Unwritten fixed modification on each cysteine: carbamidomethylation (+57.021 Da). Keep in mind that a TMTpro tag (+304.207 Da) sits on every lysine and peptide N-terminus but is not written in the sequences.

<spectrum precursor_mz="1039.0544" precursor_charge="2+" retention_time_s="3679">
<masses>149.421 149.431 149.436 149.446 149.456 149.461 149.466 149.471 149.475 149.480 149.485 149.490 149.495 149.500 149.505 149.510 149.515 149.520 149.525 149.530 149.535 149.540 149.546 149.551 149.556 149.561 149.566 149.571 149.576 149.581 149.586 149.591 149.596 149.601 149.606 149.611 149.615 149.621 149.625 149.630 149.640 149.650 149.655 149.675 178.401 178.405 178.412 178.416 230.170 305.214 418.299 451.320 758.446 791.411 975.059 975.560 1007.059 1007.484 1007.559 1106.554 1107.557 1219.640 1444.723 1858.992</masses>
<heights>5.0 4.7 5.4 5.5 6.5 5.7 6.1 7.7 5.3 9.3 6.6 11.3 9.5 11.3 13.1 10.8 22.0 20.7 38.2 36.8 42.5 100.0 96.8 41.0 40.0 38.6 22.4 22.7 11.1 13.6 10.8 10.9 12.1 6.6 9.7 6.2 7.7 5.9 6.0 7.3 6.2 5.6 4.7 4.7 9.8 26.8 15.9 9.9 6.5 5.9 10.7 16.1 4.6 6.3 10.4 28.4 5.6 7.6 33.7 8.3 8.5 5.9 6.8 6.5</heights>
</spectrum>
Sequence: IEEDSEVLM(ox)M(ox)IK
Estimated confidence: 90%
Mods: oxidation on M9 and oxidation on M10; Chemical formula: C77[13C]14H155N15[15N]4O30S2; Monoisotopic mass: 2076.0980 Da; Explained intensity: 7%; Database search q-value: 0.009; Protein match: Protein CutA (CUTA, O60888); Organism: Homo sapiens
Explained peaks:
- 305.214: cleaved tag
- 418.299: b1
- 451.320: y1
- 791.411: b4
- 1007.059: prec-64(2+)
- 1007.484: b6
- 1106.554: b7
- 1107.557: b7 iso1
- 1219.640: b8

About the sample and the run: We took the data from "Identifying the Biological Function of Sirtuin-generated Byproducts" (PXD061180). The sample material stems from Homo sapiens. Conditions of this sample: strain: HCT116; material: cell lysate; extract: soluble fraction after 48-58 °C heat gradient; multiplexed treatments: water control, O-acetyl-ADP-ribose, ADP-ribose, nicotinamide, NAD, AMP (1 mM each). Digestion enzyme: trypsin. Mass spectrometer Orbitrap Fusion Lumos, fragmentation HCD.